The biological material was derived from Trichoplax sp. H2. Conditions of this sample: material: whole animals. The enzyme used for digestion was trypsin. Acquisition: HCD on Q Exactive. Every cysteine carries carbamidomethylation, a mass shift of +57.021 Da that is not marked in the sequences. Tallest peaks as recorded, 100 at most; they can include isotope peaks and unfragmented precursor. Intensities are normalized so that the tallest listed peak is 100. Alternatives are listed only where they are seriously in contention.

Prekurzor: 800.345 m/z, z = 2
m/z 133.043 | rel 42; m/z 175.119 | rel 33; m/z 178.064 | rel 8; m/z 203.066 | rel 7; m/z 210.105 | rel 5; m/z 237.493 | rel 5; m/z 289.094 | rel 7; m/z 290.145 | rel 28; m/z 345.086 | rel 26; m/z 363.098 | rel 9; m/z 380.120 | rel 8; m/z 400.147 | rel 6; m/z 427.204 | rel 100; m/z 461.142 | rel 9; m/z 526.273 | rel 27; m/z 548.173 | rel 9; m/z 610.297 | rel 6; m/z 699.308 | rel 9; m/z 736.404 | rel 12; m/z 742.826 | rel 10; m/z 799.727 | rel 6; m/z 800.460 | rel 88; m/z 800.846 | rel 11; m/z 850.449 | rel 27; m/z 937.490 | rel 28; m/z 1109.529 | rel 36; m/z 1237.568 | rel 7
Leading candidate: DSCQGDSGGPLVHDR
Estimated confidence: confident
Calculated mass: 1598.6743 Da; Intensity explained: 75%; Source protein: CUB domain-containing protein (TRIADDRAFT_55983, B3RTN0); Residues: 351-365; Observed mass: 1598.675 Da
Peak labels: 427.20 y3 | 133.04 immonium C(cam) | 1109.53 y11 | 175.12 y1 | 937.49 y9 | 290.15 y2 | 526.27 y4 | 850.45 y8 | 345.09 b3-H2O | 736.40 y6 | 742.83 y14^2 | 548.17 b5 | 699.31 y13^2 | 363.10 b3 | 461.14 CQGD internal | 289.09 CQ internal | 203.07 b2 | 610.30 y12-H2O^2